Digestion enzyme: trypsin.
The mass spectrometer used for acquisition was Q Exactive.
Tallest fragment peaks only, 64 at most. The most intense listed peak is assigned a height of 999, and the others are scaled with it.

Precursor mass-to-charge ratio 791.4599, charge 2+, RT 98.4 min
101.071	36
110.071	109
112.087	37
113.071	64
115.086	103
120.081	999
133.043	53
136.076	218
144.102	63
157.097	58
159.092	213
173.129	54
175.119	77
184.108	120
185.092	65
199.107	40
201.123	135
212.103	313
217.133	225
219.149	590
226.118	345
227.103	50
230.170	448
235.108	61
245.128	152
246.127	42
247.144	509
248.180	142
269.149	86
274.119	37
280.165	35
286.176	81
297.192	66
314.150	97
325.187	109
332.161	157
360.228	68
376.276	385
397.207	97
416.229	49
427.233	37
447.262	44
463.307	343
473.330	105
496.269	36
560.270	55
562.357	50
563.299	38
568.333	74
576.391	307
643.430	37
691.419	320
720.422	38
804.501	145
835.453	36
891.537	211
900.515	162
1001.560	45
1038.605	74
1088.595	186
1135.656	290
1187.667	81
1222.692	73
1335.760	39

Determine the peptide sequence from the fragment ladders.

Taking the precursor at m/z 791.4599 with its charge of 2+, we get a neutral mass of 1580.905 Da.

Reading the y ions from the C-terminus, with water plus a proton (19.018) as the start:
y1 376.276: +357.258 = K(+229.16)
y2 463.307: +87.031 = S
y3 576.391: +113.084 = L/I
y4 691.419: +115.028 = D
y5 804.501: +113.082 = L/I
y6 891.537: +87.036 = S
y7 1038.605: +147.068 = F
y8 1135.656: +97.051 = P
y9 1222.692: +87.036 = S
y10 1335.760: +113.068 = L/I
MH+ exceeds the last y ion by 246.15, corresponding to a gap, perhaps F + V

The b ladder begins at 1.007 (a proton) and is read from the N-terminus:
b2 247.144: +246.137 = a gap, perhaps F + V
b3 360.228: +113.084 = L/I
b4 447.262: +87.034 = S

Reading, N- to C-terminus: [246.137]LSPFSLDLSK(+229.16) (unresolved stretches are given as masses). Leu and Ile weigh the same, so both are written L.

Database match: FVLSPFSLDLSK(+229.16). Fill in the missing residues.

246.137 = FV (calculated 246.137)
Whole peptide: calculated 1580.902 Da, measured 1580.905.

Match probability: 0.99
Identified fragments: immonium F (120.08); int(SP-CO) (157.10); int(LS-CO) (173.13); int(SP) (185.09); int(LS) (201.12); int(PF-CO) (217.13); a2 (219.15); intact tag (230.17); int(FS) (235.11); int(PF) (245.13); b2 (247.14); int(SPF-H2O) (314.15); int(SPF) (332.16); b3 (360.23); y1 (376.28); b4 (447.26); y2 (463.31); int(PFSLD) (560.27); y8++ (568.33); y3 (576.39); y4 (691.42); y5 (804.50); y6 (891.54); y7 (1038.61); y8 (1135.66); y9 (1222.69); y10 (1335.76)